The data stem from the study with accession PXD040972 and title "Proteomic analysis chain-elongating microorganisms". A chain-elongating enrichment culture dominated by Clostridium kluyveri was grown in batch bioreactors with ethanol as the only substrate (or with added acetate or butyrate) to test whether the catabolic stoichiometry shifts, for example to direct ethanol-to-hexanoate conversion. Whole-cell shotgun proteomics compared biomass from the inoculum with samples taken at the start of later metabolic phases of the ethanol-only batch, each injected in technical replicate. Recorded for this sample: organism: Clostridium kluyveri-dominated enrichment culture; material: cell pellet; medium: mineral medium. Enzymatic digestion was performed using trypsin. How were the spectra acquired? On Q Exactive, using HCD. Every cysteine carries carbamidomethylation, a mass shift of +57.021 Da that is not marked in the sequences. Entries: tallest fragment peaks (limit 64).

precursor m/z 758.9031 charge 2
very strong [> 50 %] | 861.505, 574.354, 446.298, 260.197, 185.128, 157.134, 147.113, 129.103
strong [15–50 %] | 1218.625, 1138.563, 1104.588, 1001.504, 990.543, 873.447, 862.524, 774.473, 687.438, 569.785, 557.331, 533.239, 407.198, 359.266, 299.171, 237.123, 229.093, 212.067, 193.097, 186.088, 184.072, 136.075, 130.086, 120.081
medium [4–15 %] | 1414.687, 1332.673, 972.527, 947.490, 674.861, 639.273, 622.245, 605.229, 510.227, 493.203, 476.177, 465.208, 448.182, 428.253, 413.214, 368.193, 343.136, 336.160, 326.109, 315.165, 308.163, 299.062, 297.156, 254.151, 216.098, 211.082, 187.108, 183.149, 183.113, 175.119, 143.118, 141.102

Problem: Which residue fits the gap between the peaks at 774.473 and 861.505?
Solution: Observed 87.032, residue mass 87.032, matched to serine (S).

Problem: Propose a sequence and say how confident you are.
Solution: LANNNESSIQSVIK (99%)

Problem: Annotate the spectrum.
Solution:
129.103	y1-H2O
130.086	y1-NH3
147.113	y1
157.134	a2
185.128	b2
186.088	int(AN)
187.108	int(SV)
216.098	int(QS)
229.093	int(NN)
260.197	y2
297.156	int(QSV-H2O)
299.171	b3
315.165	int(QSV)
343.136	int(NNN)
359.266	y3
413.214	b4
428.253	int(IQSV)
446.298	y4
510.227	b5-NH3
557.331	y5-NH3
574.354	y5
639.273	b6-NH3
687.438	y6
774.473	y7
861.505	y8
972.527	y9-H2O
990.543	y9
1104.588	y10
1218.625	y11
1332.673	y12

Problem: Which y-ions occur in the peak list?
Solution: y1, y2, y3, y4, y5, y6, y7, y8, y9, y10, y11 and y12.

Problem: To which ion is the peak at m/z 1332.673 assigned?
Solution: At m/z 1332.673 the ion is y12, which denotes the last 12 residues (NNNESSIQSVIK), charge 1+.

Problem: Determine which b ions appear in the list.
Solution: b2, b3 and b4.

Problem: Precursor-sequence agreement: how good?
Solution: m/z calculated: 758.9019. Resulting error: +1.6 ppm.